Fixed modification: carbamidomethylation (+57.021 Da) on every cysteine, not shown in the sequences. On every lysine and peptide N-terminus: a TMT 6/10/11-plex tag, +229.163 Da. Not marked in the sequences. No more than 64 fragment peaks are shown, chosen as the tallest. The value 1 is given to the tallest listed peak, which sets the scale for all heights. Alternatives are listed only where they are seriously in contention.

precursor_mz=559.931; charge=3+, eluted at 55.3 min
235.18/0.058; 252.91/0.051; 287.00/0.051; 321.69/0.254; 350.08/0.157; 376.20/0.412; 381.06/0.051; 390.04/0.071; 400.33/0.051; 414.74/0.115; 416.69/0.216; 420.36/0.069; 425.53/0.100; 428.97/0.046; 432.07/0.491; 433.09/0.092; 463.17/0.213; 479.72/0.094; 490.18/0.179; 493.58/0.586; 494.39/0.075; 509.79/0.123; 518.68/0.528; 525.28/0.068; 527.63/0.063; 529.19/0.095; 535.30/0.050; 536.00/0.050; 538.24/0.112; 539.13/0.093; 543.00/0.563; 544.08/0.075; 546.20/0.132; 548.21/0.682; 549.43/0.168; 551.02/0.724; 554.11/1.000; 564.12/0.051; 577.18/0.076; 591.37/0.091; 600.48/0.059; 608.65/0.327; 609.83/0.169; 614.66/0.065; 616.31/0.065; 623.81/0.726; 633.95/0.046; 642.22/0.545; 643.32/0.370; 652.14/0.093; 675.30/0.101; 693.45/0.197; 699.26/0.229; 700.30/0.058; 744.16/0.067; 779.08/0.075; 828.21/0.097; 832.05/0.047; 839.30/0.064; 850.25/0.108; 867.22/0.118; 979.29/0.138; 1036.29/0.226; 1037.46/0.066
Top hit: DMDSTAEGPIPCR [confident]
Mods: only the fixed ones
Molecular formula: C65[13C]4H113N18[15N]O25S2
Calculated monoisotopic mass: 1676.7701 Da
Source protein: Disks large-associated protein 4 (Dlgap4, B1AZP2)
Measured neutral mass: 1676.771 Da
Order not shown by the fragments: D1-A6, P9-I10, P11-R13
Fragment ions:
235.18/0.058 n/a; 252.91/0.051 n/a; 287.00/0.051 n/a; 321.69/0.254 y5²⁺; 350.08/0.157 y6²⁺; 376.20/0.412 n/a; 381.06/0.051 n/a; 390.04/0.071 n/a; 400.33/0.051 n/a; 414.74/0.115 y7²⁺; 416.69/0.216 b6-H2O²⁺; 420.36/0.069 n/a; 425.53/0.100 b6²⁺; 428.97/0.046 n/a; 432.07/0.491 y3; 433.09/0.092 y3 iso1; 463.17/0.213 n/a; 479.72/0.094 n/a; 490.18/0.179 b7²⁺; 493.58/0.586 n/a; 494.39/0.075 n/a; 509.79/0.123 b8-H2O²⁺; 518.68/0.528 b8²⁺; 525.28/0.068 n/a; 527.63/0.063 n/a; 529.19/0.095 n/a; 535.30/0.050 y10-H2O²⁺; 536.00/0.050 n/a; 538.24/0.112 n/a; 539.13/0.093 n/a; 543.00/0.563 n/a; 544.08/0.075 n/a; 546.20/0.132 n/a; 548.21/0.682 n/a; 549.43/0.168 n/a; 551.02/0.724 n/a; 554.11/1.000 p-H2O³⁺; 564.12/0.051 n/a; 577.18/0.076 n/a; 591.37/0.091 n/a; 600.48/0.059 n/a; 608.65/0.327 n/a; 609.83/0.169 n/a; 614.66/0.065 b10-H2O²⁺; 616.31/0.065 n/a; 623.81/0.726 b10²⁺; 633.95/0.046 n/a; 642.22/0.545 y5; 643.32/0.370 n/a; 652.14/0.093 n/a; 675.30/0.101 n/a; 693.45/0.197 n/a; 699.26/0.229 y6; 700.30/0.058 y6 iso1; 744.16/0.067 n/a; 779.08/0.075 n/a; 828.21/0.097 y7; 832.05/0.047 n/a; 839.30/0.064 n/a; 850.25/0.108 b6; 867.22/0.118 n/a; 979.29/0.138 b7; 1036.29/0.226 b8; 1037.46/0.066 b8 iso1

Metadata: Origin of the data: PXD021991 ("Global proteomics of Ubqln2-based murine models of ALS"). Species in the dataset: Homo sapiens and Mus musculus. The sample: material: hippocampus; tmt channels: Ubqln2 knockout and wild type littermates mixed; method: TMT10-plex SPS-MS3, Orbitrap Fusion; fraction: 5. The protein sample was treated with trypsin for digestion. Fragmentation used: CID. The fragment scans are low resolution (about ±0.5 m/z).